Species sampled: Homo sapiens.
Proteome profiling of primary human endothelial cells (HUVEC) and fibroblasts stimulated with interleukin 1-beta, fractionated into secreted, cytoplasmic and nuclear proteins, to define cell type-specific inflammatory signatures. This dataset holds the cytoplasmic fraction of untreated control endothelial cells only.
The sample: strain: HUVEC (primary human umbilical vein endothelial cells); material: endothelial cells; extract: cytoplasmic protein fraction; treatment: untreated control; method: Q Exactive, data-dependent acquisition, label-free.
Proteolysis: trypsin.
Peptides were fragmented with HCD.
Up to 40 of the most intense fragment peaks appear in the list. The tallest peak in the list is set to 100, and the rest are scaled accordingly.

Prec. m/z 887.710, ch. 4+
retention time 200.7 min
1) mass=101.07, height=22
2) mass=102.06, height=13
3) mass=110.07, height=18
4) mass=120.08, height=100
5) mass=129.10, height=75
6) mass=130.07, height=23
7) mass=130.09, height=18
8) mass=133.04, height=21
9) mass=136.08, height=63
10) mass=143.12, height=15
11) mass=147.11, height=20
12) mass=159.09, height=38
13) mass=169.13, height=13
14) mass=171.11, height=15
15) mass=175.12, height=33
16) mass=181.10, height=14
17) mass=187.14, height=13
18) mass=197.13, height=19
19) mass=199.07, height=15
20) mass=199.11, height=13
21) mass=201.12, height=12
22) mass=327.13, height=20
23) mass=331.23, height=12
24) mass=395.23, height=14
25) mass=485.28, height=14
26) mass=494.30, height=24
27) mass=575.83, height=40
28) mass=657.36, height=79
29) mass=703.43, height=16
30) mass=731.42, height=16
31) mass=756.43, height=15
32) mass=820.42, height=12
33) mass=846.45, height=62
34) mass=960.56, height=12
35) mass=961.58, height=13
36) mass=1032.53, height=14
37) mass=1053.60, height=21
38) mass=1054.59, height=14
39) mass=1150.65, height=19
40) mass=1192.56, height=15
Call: RSIQFVDWC[Carbamidomethyl]PTGFKVGINYQPPTVVPGGDLAK isolated at M+1 (75%) or RSIQFVDWC[Carbamidomethyl]PTGFKVGIN[Deamidated]YQPPTVVPGGDLAK (10%) or RSIQFVDWC[Carbamidomethyl]PTGFKVGINYQ[Deamidated]PPTVVPGGDLAK (5%)
Peaks accounted for, taking the likeliest candidate:
| m/z | ion |
|---|---|
| 147.11 | y1+ |
| 331.23 | y3+ |
| 657.36 | y7+ |
| 756.43 | y8+ |
| 1053.60 | y11+ |
| 1150.65 | y12+ |
| 575.83 | y12++ |
| 485.28 | b4+ |
| 731.42 | b6+ |
| 846.45 | b7+ |
| 1032.53 | b8+ |
| 1192.56 | b9+ |
| 129.10 | y1-H2O+ |
| 130.09 | y1-NH3+ |
| 201.12 | y2-NH3+ |
| 703.43 | a6+ |
| 143.12 | internal-GI-CO |
| 169.13 | internal-VP-CO |
| 171.11 | internal-GI |
| 181.10 | internal-PT-H2O |
| 197.13 | internal-VP |
| 199.11 | internal-PT |
| 327.13 | internal-PGGD |
| 395.23 | internal-PPTV |
| 494.30 | internal-PPTVV |
| 101.07 | Imm-Q |
| 120.08 | Imm-F |
| 133.04 | Imm-C(cam) |
| 136.08 | Imm-Y |
| 159.09 | Imm-W |